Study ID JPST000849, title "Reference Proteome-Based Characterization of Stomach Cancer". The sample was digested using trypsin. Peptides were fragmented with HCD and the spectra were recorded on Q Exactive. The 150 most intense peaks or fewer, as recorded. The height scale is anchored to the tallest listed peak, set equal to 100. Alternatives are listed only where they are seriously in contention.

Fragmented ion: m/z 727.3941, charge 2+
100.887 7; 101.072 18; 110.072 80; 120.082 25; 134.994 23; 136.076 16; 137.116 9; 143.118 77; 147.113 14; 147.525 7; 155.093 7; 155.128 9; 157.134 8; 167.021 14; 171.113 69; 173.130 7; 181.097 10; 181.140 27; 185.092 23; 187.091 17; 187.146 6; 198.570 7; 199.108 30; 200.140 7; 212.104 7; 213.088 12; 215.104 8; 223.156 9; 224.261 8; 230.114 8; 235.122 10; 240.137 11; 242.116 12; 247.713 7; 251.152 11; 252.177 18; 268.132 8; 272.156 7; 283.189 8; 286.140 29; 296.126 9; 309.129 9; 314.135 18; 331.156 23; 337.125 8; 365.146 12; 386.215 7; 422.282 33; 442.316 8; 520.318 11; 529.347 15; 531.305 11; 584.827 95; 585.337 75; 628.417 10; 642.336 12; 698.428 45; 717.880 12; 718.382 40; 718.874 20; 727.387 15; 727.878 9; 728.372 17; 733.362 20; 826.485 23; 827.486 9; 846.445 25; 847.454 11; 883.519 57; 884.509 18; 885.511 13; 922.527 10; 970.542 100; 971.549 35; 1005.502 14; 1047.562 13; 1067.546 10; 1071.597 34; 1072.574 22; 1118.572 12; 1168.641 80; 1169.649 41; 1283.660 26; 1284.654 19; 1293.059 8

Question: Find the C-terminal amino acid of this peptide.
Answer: Residue: arginine (R).

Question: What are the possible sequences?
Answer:
- AVDPTSGQLYGLAR[+6.0201]	0.99

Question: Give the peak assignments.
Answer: 101.072: Q immonium, 136.076: Y immonium, 143.118: a2, 171.113: b2, 181.097: int. PT-H2O, 181.140: y1, 185.092: int. DP-CO, 199.108: int. PT, 213.088: int. DP, 215.104: int. VD, 252.177: y2, 268.132: b3-H2O, 286.140: b3, 296.126: int. DPT-H2O, 314.135: int. DPT, 422.282: y4, 584.827: y11(2+), 585.337: y5, 642.336: y12(2+), 698.428: y6, 718.382: parent-H2O(2+), 718.874: parent-NH3(2+), 727.387: parent(2+), 826.485: y7, 827.486: y7+i, 883.519: y8, 970.542: y9, 971.549: y9+i, 1071.597: y10, 1168.641: y11, 1169.649: y11+i, 1283.660: y12, 1284.654: y12+i

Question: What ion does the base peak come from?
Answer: m/z 970.542 is labelled y9, which refers to the last 9 residues (SGQLYGLAR), charge 1+.

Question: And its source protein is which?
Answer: Nuclear pore membrane glycoprotein 210 (NUP210, Q8TEM1), residues 1259 to 1272.

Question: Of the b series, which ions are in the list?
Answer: b2 and b3.

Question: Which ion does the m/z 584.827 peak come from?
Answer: Ion: y11(2+). m/z: 584.827. Corresponds to the last 11 residues (PTSGQLYGLAR), charge 2+.